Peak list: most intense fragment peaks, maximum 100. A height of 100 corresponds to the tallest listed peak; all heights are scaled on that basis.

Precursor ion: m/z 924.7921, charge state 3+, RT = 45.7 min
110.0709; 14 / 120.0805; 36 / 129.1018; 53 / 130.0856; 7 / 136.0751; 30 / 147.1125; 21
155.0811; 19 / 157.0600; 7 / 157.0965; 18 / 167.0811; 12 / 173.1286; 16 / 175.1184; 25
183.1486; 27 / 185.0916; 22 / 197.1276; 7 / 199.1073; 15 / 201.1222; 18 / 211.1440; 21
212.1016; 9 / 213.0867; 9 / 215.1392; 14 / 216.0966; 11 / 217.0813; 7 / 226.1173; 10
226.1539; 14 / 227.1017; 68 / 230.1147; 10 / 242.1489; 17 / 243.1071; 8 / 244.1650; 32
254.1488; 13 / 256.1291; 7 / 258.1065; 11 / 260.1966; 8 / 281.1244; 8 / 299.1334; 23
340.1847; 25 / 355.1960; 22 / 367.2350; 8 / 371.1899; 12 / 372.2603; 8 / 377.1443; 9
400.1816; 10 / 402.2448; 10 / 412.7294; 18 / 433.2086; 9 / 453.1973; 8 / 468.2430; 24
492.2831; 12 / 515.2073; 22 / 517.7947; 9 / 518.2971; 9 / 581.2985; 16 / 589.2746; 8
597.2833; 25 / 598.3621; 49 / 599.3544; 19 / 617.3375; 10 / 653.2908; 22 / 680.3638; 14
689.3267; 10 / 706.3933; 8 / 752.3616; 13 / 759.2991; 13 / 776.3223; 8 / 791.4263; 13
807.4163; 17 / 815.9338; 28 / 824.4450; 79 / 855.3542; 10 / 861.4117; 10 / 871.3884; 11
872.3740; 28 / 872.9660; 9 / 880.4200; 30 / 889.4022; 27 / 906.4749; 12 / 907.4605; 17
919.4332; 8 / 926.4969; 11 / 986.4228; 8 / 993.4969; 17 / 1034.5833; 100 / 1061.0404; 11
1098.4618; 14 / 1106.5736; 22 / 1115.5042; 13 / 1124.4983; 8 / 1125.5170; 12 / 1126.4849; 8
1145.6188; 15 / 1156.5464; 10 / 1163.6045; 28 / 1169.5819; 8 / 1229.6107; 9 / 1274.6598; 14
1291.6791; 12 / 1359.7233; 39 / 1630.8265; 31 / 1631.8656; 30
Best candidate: [-17.0265]-QAAPSNTDFNLPEIQEPLPEPEKPK (90%)
Modified residues: cyclisation to pyroglutamate on the N-terminus
Elemental formula: C124H190N30O42
Mass error: -3.9 ppm
Bond coverage: 9 of 24
Neutral mass: 2771.354 Da
Order not fixed by the main ion series: Q1-T7, D8-L11, P12-I14, Q15-E16, P17-L18, P19-E20, P21-E22
Peak labels: y9 1034.5833 | y7 824.4450 | y1-H2O 129.1018 | y5 598.3621 | imm F 120.0805 | y2 244.1650 | y14^2+ 815.9338 | PEIQE internal 597.2833 | LPE internal 340.1847 | PEIQ internal 468.2430 | PSN internal 299.1334 | b7 653.2908 | y6-H2O^2+ 355.1960 | PSNTD internal 515.2073 | y1 147.1125 | a2 155.0811 | y7^2+ 412.7294 | y4-H2O^2+ 242.1489 | y7-NH3 807.4163 | y10-H2O 1145.6188 | y11-NH3 1274.6598 | y2-H2O 226.1539 | y11 1291.6791 | EIQ internal 371.1899 | a3 226.1173 | PSNT internal 400.1816 | y9^2+ M+1 518.2971 | DFN internal 377.1443 | y9^2+ 517.7947 | y3 372.2603 | b11-H2O 1124.4983 | PSN-H2O internal 281.1244 | PEPE internal 453.1973 | y1-NH3 130.0856 | APS internal 256.1291

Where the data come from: The peptides come from proteins digested with trypsin. How were the spectra acquired? On Orbitrap Exploris 480, using HCD.